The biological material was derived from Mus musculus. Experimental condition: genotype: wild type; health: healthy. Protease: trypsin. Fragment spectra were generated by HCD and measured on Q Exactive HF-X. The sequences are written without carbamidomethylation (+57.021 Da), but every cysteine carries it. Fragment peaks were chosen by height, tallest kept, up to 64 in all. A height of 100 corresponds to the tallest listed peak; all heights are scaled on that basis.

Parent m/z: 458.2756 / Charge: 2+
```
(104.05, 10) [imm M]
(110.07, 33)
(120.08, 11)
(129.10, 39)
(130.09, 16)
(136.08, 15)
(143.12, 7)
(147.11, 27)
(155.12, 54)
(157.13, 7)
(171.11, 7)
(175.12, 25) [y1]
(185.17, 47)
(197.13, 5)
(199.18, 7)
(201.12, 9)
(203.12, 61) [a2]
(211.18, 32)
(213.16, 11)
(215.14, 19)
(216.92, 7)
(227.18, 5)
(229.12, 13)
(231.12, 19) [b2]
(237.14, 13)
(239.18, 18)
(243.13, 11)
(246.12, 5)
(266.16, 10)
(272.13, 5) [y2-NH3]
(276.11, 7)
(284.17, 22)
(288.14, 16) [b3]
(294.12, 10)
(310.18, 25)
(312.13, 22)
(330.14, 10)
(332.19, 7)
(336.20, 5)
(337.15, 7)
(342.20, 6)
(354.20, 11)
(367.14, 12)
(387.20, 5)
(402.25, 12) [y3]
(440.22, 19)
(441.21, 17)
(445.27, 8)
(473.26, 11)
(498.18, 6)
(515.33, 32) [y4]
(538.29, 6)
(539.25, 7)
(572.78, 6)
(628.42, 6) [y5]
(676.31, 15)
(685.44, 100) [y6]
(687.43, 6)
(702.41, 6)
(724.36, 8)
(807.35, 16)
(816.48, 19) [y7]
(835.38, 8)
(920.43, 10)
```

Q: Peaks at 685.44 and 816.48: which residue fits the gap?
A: The distance between the peaks is 131.04, which fits the residue mass of methionine (M), 131.04.

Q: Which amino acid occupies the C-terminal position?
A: R, arginine.

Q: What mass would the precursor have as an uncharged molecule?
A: The expression (m/z − 1.00728) × 2 evaluates to 914.537 Da.

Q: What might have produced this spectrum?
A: VMGILINR [confident]
Probably co-isolated: LVELLMHNDYK, 3+, precursor 458.91. Ions: y1 = 147.11, b2 = 213.16, y2 = 310.18, b3 = 342.20, y4 = 539.25, y5 = 676.31, y6 = 807.35, y7 = 920.43